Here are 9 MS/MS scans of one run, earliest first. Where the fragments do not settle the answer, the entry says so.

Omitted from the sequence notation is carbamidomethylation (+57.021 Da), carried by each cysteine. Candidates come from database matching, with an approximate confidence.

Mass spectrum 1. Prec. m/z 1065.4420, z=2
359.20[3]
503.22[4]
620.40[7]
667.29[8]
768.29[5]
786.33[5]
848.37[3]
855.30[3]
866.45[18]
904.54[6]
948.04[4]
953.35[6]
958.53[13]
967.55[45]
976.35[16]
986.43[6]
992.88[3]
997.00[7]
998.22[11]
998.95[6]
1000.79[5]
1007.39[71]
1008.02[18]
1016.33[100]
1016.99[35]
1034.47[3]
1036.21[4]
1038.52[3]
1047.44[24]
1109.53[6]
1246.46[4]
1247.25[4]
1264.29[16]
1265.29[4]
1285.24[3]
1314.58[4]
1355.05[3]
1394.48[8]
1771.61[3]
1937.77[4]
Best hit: HSLSGSS(+79.97)PGMKDTPQT(+79.97)PSR
Match confidence: 0.45
Also possible: HSLS(+79.97)GSSPGMKDTPQT(+79.97)PSR, probability 0.15; HSLSGS(+79.97)SPGMKDTPQT(+79.97)PSR, probability 0.10; HSLSGSS(+79.97)PGMKDT(+79.97)PQTPSR, probability 0.10; none of these, probability 0.20
Annotation for the leading candidate:
y3 359.20
y6-H3PO4 667.29
y7-H3PO4 768.29
y7-H2O 848.37
y7 866.45
y17-H3PO4++ 904.54
y18-H3PO4++ 948.04
y17++ 953.35
y18++ 997.00
parent-H3PO4++ 1016.33
y9 1109.53
b12-H2O 1246.46
b12 1264.29
b12 isotope 1265.29
y12 1394.48
b16 1771.61
b18-H2O 1937.77

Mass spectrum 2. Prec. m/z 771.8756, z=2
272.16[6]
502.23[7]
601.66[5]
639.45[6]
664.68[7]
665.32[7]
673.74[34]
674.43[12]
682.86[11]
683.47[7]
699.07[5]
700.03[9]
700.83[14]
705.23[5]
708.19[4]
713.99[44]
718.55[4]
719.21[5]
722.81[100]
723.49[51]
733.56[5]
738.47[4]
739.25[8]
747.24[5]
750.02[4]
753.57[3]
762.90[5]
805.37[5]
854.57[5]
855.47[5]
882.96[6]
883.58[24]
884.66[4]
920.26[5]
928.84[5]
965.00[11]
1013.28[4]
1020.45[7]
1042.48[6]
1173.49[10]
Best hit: KLNS(+79.97)PGKVVTS(+79.97)PR
Match confidence: 0.95
Also possible: KLNS(+79.97)PGKVVT(+79.97)SPR, probability 0.05
Modifications: phosphorylation on S4 and phosphorylation on S11
Order not fixed by the main ion series: K1-S4, P5-K7, V9-S11, P12-R13
Annotation for the leading candidate:
y2 272.16
y5 639.45
parent-H3PO4++ 722.81
y6 738.47
parent-H2O++ 762.90
b7 805.37
y9 1020.45
b11-H3PO4 1173.49

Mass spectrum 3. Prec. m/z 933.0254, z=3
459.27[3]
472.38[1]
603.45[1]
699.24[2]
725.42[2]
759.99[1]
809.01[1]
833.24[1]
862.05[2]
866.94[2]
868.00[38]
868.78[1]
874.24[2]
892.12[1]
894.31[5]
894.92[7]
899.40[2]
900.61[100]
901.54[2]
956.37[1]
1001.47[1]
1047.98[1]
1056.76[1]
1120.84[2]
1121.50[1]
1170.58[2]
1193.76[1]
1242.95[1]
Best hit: ALEKQEAES(+79.97)DS(+79.97)EDEDEEEDVGKR
Match confidence: 0.90
Also possible: none found
Modifications: phosphorylation on S9 and phosphorylation on S11
Order not fixed by the main ion series: A1-E6, A7-E8, S9-D19, V20-R23
Annotation:
y4 459.27
b6 699.24
b8 899.40
parent-H3PO4+++ 900.61
b19-H3PO4++ 1120.84
b20-H3PO4++ 1170.58

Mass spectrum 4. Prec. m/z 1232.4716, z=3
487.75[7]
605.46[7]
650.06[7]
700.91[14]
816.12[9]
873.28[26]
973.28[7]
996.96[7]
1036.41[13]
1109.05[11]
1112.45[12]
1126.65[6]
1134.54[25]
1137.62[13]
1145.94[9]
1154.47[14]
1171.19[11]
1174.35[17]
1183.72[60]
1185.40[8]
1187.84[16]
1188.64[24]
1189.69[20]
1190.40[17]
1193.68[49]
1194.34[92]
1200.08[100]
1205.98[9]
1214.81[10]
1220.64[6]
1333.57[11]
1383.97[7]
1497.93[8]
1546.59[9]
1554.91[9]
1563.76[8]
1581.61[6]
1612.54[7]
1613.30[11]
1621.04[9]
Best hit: VS(+79.97)STDDEDTCQAGCTEDDETSHSDRDIDNNVK
Match confidence: 0.45
Also possible: VSS(+79.97)TDDEDTCQAGCTEDDETSHSDRDIDNNVK, probability 0.30; VSST(+79.97)DDEDTCQAGCTEDDETSHSDRDIDNNVK, probability 0.10
Annotation for the leading candidate:
y8++ 487.75
y15++ 873.28
y8 973.28
y18-H2O++ or b27+++ 1036.41
y20++ 1154.47
b21-H2O++ or b31+++ 1183.72
b10 1190.40
y31-H2O+++ 1193.68
parent-H3PO4+++ 1200.08
b11-H3PO4 1220.64
y23++ 1333.57
y24++ 1383.97
b26++ or y26-NH3++ 1497.93
y27++ 1563.76
y28++ 1621.04

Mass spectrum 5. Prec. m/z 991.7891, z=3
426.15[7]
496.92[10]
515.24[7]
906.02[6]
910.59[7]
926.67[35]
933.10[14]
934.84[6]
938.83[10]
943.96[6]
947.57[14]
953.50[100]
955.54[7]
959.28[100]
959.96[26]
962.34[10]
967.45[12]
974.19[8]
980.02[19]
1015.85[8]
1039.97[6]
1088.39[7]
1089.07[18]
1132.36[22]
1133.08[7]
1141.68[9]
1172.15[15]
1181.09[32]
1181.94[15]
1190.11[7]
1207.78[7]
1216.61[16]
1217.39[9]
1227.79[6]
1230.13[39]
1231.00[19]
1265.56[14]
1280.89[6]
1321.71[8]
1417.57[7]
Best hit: AAATEAPADSGAEEEKSGVATVKKPS(+79.97)PS(+79.97)K
Match confidence: 0.35
Also possible: AAATEAPADSGAEEEKSGVAT(+79.97)VKKPS(+79.97)PSK, probability 0.05; none of these, probability 0.60
Annotation for the leading candidate:
b5-H2O 426.15
b6 515.24
b28-H3PO4+++ 910.59
parent-H3PO4+++ 959.28
y28-H2O+++ 962.34
y18-H3PO4++ 967.45
y20-H3PO4++ 1039.97
y20++ 1088.39
y23-H3PO4++ or y22++ 1181.09
y24-H3PO4++ 1216.61
y23++ 1230.13
y24++ 1265.56

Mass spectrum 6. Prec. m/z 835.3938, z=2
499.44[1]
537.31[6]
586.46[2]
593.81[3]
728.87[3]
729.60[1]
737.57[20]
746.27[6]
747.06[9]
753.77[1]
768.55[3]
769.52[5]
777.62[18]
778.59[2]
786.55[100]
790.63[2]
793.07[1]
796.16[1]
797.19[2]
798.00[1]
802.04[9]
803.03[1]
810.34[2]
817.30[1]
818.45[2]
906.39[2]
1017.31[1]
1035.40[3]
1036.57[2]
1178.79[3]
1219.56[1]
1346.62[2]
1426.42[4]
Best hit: S(+79.97)RPLTPKGS(+79.97)PLSNR
Match confidence: 0.35
Also possible: SRPLT(+79.97)PKGS(+79.97)PLSNR, probability 0.30; S(+79.97)RPLTPKGSPLS(+79.97)NR, probability 0.15; SRPLT(+79.97)PKGSPLS(+79.97)NR, probability 0.10
Annotation for the leading candidate:
b5-H3PO4 537.31
parent-H3PO4++ 786.55
y7 810.34
y9 1035.40
y9 isotope 1036.57
y12 1346.62

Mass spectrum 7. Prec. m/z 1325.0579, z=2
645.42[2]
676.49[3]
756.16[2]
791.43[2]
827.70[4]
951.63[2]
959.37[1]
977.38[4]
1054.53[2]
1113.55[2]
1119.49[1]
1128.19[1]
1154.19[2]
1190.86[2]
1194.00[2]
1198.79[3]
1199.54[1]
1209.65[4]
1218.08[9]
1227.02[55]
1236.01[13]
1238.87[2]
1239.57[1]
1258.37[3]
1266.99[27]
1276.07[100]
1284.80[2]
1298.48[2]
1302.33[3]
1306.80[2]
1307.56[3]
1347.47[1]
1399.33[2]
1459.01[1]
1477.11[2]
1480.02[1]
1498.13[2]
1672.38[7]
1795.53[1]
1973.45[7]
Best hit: TARPNSEAPLS(+79.97)GS(+79.97)EDADDSNKLSK
Match confidence: 0.80
Also possible: none of these, probability 0.20
Annotation:
y6 676.49
b7 756.16
y7 791.43
y9 977.38
y22++ 1238.87
parent-H3PO4++ 1276.07
y13-H3PO4 1347.47
b15 1672.38
y17-H3PO4 1795.53
b18 1973.45

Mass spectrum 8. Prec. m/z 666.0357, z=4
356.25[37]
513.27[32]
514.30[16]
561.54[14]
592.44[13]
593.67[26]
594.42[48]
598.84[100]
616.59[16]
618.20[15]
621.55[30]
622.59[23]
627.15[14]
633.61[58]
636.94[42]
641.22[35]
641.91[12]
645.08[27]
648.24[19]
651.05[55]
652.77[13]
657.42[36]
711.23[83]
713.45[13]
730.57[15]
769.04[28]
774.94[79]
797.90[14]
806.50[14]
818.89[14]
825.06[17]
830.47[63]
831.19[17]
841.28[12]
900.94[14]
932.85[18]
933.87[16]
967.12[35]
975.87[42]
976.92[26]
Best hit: ATS(+79.97)PSSSVSGDFDDGHHSVPTPGPSR
Match confidence: 0.45
Also possible: ATSPS(+79.97)SSVSGDFDDGHHSVPTPGPSR, probability 0.10; ATSPSSS(+79.97)VSGDFDDGHHSVPTPGPSR, probability 0.10; ATSPSS(+79.97)SVSGDFDDGHHSVPTPGPSR, probability 0.10; none of these, probability 0.25
Annotation for the leading candidate:
y7++ 356.25
y5 513.27
parent-H3PO4++++ 641.22
y7 711.23
y21+++ 713.45
y23+++ 774.94
y24+++ 830.47
y18++ 932.85
b19-H2O++ 967.12
b19++ 975.87

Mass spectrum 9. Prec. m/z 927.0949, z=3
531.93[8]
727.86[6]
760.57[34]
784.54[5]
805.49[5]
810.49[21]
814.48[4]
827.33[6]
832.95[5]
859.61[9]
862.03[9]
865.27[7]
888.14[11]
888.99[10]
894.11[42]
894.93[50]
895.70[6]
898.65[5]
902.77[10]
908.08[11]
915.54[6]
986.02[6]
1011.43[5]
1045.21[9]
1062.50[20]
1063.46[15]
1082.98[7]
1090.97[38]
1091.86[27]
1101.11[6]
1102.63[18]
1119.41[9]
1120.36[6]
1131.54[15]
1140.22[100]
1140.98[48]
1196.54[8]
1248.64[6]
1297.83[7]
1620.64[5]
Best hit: SVNSIPAACHDNGRAS(+79.97)PPPPPAFPSR
Match confidence: 0.90
Also possible: none found
Modifications: phosphorylation on S16
Order not fixed by the main ion series: S1-V2, P6-D11, N12-S16, P18-R26
Annotation:
y10++ 531.93
y21+++ 760.57
y15-H2O++ 805.49
b16-H3PO4++ 810.49
y15++ 814.48
y23+++ 827.33
b16++ 859.61
y24+++ 865.27
parent-H3PO4+++ 894.93
b17++ 908.08
y18-H2O++ 1011.43
y10 1062.50
y10 isotope 1063.46
y21++ 1140.22
y22++ 1196.54
y25-H3PO4++ 1297.83

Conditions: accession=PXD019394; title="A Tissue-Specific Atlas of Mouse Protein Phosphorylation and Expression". Organism of origin: Mus musculus. Proteins were cut into peptides with trypsin. The instrument in this experiment was LTQ Orbitrap; ions were fragmented by CID. Fragments were measured at unit resolution, so match them within 0.5 m/z.